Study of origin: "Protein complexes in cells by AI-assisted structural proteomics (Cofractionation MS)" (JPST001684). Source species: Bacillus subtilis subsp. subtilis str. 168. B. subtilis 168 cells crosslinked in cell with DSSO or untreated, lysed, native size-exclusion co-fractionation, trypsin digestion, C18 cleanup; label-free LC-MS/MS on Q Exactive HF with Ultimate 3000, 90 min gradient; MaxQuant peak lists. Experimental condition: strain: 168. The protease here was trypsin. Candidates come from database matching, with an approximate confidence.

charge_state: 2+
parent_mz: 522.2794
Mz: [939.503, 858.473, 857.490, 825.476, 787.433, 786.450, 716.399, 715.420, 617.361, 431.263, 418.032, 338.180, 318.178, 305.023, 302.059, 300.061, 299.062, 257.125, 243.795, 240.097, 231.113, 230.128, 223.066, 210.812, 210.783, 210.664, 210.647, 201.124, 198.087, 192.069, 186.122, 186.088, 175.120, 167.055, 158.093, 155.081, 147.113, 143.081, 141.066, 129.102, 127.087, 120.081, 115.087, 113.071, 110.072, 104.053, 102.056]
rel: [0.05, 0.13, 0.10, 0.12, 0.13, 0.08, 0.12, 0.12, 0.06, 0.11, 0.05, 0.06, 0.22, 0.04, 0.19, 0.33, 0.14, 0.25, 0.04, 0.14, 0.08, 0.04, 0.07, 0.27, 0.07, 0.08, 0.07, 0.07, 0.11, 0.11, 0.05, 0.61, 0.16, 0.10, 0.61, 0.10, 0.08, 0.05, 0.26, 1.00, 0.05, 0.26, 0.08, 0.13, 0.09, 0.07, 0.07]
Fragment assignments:
y1	147.113
y4	318.178
y5	431.263
y8	716.399
y9	787.433
y10	858.473
b2	186.088
b3	257.125
y1-H2O	129.102
y2-H2O	186.122
b3-NH3	240.097
a2	158.093
Assignment: NAAAGLN[+0.9840]LGGGK (confidence 0.95)
Bond coverage: 6 of 11 | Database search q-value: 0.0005 | Source protein: Leucine dehydrogenase (yqiT, P54531) | Protein's organism: Bacillus subtilis | Observed mass: 1042.544 Da